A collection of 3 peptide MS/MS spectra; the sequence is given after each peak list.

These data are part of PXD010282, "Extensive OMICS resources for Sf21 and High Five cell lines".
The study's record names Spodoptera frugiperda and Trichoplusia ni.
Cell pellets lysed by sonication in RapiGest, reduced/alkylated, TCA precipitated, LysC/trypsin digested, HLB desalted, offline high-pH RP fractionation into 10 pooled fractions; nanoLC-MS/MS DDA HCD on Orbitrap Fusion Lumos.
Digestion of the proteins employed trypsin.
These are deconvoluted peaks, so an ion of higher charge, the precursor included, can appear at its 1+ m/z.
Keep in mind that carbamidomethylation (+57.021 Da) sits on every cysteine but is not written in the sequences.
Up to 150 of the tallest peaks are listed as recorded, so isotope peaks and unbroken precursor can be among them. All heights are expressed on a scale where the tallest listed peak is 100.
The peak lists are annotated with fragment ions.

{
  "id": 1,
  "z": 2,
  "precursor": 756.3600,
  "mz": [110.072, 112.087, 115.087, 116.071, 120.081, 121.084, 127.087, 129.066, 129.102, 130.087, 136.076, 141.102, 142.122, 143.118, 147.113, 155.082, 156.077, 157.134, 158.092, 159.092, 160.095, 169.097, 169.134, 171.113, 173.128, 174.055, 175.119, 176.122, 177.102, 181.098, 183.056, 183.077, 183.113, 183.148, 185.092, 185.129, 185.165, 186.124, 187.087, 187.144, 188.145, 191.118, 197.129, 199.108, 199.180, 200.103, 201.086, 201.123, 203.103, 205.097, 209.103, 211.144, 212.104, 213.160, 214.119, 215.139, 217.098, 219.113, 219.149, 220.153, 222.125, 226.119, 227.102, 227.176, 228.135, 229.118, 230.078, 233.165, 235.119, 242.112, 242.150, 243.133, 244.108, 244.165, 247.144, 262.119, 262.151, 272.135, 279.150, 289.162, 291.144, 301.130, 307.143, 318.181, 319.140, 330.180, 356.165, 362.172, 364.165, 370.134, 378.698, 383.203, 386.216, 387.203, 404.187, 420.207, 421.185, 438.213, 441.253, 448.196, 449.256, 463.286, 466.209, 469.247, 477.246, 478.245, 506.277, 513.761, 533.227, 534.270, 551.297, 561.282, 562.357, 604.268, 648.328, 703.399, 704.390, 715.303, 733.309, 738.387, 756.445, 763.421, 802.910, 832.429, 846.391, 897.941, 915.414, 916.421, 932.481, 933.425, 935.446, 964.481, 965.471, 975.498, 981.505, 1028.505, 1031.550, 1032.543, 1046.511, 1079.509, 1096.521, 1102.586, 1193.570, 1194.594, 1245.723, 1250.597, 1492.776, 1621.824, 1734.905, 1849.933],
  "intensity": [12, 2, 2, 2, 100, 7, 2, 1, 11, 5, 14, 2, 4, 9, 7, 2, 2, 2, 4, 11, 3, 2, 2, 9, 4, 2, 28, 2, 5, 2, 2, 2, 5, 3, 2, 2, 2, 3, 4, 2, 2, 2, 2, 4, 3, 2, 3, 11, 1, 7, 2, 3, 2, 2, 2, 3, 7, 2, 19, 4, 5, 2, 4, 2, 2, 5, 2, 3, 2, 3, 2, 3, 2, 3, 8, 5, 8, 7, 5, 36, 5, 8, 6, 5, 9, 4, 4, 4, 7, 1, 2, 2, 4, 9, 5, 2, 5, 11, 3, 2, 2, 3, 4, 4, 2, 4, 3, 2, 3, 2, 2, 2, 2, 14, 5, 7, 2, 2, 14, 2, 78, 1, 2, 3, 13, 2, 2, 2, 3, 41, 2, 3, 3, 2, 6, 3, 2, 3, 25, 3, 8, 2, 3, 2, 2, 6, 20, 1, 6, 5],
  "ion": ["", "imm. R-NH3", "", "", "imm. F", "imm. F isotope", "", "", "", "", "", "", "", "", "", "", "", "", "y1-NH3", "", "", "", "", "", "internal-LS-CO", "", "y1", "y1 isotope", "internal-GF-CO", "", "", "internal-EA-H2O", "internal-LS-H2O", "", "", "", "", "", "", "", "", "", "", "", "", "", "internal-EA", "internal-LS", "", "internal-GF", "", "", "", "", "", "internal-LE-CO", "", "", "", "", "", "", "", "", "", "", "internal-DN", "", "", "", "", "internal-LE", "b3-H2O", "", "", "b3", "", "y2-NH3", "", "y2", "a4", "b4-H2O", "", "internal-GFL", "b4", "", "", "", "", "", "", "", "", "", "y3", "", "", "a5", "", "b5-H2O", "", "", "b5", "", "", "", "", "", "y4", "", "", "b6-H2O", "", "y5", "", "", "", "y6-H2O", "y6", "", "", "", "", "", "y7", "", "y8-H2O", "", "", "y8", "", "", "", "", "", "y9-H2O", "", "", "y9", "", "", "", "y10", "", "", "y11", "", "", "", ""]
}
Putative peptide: GGFGFLSLEAEDNR
Posterior probability: 0.99
PTMs: none; Bond coverage: 11 of 13; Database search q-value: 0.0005

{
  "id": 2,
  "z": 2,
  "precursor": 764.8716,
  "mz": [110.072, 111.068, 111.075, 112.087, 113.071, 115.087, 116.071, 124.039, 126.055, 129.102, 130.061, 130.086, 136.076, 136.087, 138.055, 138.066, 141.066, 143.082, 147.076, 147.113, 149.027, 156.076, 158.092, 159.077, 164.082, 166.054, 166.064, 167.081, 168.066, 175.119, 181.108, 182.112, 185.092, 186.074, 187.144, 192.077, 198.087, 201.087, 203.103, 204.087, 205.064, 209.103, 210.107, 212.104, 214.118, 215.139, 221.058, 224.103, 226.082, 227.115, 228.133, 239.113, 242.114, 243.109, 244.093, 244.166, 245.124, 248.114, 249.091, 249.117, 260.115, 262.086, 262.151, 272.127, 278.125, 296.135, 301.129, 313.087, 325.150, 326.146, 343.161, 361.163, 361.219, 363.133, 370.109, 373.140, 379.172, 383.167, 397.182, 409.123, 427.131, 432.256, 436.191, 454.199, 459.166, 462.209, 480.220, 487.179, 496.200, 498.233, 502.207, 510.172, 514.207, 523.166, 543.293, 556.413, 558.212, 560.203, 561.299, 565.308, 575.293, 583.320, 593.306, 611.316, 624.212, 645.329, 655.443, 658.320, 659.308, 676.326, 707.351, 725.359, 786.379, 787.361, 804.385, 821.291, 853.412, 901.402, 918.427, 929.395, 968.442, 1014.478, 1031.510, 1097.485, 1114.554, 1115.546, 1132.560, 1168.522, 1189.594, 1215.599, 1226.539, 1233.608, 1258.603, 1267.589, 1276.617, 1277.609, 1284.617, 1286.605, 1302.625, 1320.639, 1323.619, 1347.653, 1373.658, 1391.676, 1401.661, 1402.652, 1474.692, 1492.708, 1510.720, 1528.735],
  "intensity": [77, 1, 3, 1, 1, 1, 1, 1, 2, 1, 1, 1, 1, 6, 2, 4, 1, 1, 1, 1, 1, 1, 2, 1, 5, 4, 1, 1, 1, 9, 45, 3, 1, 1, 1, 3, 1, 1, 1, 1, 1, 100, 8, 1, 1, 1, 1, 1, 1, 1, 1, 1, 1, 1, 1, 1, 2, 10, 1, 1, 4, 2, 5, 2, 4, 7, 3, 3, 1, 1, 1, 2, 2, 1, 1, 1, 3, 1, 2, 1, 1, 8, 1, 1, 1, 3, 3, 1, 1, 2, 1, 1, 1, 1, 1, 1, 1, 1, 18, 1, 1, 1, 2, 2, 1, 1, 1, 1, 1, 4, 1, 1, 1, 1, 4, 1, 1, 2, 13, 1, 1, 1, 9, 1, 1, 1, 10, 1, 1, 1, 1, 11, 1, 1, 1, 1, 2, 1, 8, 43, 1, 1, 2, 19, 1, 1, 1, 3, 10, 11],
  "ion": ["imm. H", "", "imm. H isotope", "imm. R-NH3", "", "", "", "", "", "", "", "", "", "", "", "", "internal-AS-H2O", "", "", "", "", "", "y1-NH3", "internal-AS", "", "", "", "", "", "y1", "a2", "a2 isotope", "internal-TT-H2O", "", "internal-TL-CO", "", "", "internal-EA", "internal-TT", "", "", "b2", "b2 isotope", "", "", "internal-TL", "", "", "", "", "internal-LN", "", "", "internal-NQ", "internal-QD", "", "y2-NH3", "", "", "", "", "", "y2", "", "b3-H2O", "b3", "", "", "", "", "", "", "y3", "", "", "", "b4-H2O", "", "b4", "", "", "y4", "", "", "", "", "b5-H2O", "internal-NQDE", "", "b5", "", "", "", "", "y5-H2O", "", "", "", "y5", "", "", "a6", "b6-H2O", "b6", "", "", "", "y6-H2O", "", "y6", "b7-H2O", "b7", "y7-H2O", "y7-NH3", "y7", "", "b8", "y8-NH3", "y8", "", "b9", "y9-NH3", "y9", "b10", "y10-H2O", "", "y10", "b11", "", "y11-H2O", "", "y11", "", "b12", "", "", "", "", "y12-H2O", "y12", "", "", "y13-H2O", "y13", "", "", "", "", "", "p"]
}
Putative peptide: HASTTLNQDEAVSR
Posterior probability: 0.99
PTMs: none; Bond coverage: 13 of 13; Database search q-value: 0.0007

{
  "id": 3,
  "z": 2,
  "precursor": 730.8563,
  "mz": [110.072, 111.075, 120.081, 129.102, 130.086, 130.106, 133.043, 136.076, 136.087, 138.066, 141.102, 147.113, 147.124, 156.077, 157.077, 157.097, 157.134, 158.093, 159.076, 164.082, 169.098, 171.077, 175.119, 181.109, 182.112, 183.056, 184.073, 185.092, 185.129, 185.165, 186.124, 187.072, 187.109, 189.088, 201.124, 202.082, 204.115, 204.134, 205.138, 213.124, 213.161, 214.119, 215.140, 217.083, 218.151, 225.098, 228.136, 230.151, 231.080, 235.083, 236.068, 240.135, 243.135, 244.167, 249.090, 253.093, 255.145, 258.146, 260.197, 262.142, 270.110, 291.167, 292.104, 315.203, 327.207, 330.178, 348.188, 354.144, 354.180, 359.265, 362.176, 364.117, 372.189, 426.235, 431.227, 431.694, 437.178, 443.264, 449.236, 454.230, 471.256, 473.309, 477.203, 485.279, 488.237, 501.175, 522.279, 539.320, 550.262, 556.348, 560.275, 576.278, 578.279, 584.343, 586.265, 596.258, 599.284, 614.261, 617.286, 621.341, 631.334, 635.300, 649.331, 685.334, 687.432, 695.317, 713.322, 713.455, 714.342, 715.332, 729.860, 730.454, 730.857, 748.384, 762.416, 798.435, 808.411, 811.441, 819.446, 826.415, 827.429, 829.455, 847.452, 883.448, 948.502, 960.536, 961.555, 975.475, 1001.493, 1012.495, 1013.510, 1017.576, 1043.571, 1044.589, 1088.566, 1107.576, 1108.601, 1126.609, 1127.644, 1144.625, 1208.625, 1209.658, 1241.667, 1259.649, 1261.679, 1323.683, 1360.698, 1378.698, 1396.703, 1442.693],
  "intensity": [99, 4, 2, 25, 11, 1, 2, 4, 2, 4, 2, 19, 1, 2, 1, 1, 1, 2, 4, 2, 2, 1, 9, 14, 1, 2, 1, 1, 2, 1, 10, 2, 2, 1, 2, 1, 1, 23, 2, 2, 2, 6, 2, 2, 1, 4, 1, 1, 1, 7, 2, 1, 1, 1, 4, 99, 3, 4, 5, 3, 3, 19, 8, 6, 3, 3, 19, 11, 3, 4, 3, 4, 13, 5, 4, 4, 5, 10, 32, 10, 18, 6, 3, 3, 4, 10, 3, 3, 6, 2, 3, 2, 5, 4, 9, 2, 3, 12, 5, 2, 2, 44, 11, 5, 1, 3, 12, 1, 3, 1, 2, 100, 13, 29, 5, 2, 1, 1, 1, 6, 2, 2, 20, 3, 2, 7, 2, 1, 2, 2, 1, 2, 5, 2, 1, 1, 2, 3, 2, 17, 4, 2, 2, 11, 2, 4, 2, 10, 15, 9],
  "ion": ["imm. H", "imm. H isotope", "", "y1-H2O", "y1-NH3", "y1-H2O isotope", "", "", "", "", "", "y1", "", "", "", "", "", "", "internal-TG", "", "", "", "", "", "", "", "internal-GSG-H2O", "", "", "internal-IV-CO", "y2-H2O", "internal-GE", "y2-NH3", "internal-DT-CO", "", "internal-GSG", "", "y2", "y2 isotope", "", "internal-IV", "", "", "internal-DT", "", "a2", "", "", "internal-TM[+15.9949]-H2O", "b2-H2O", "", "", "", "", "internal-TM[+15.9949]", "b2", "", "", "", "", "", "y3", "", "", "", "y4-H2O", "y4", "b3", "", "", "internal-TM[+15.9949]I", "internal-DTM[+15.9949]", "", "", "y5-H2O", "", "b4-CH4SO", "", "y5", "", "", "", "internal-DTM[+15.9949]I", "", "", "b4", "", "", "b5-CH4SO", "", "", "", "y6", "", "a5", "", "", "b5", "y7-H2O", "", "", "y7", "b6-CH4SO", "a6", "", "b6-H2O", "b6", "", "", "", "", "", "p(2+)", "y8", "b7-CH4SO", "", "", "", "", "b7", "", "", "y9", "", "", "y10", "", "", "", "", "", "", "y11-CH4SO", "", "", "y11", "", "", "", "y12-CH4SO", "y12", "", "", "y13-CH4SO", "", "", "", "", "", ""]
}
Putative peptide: HDTM[+15.9949]IVIGETGSGK
Posterior probability: 0.99
PTMs: oxidation on M4; Bond coverage: 12 of 13; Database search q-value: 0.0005